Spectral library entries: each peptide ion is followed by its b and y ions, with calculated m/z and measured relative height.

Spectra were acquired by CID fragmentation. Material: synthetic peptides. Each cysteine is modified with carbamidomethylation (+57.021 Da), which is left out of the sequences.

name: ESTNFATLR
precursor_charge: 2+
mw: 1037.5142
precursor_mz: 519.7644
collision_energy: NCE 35
mzs: [175.119, 217.082, 288.203, 361.203, 389.251, 411.727, 432.173, 455.243, 460.288, 579.241, 607.356, 650.278, 721.399, 822.447, 864.410]
intensities: [9, 1, 26, 2, 56, 6, 2, 1, 100, 5, 26, 2, 7, 5, 1]
ion: ["y1", "b2", "y2", "y6^2+", "y3", "y7^2+", "b4", "y8^2+", "y4", "b5", "y5", "b6", "y6", "y7", "b8"]

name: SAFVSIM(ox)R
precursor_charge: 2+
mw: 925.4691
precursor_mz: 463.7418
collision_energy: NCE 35
mzs: [159.076, 175.119, 261.639, 306.145, 322.154, 384.707, 405.213, 420.226, 435.238, 492.245, 522.270, 605.329, 621.339, 752.365, 768.407]
intensities: [7, 3, 12, 31, 7, 100, 31, 2, 13, 6, 79, 2, 46, 3, 30]
ion: ["b2", "y1", "y4^2+", "b3", "y2", "y6^2+", "b4", "y7^2+", "y3", "b5", "y4", "b6", "y5", "b7", "y6"]

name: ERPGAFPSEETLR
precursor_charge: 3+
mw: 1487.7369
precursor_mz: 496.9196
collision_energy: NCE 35
mzs: [175.119, 286.151, 288.203, 324.172, 329.669, 367.688, 378.195, 383.204, 389.251, 416.214, 421.711, 440.225, 486.233, 489.748, 511.262, 518.293, 550.754, 601.278, 602.304, 647.336, 658.331, 680.354, 734.368, 831.421]
intensities: [2, 6, 2, 1, 19, 1, 10, 4, 5, 100, 7, 3, 11, 15, 16, 9, 4, 3, 6, 7, 73, 3, 9, 14]
ion: ["y1", "b2", "y2", "y5^2+", "b6^2+", "y6^2+", "b7^2+", "b3", "y3", "y7^2+", "b8^2+", "b4", "b9^2+", "y8^2+", "b5", "y4", "b10^2+", "b11^2+", "y11^2+", "y5", "b6", "y12^2+", "y6", "y7"]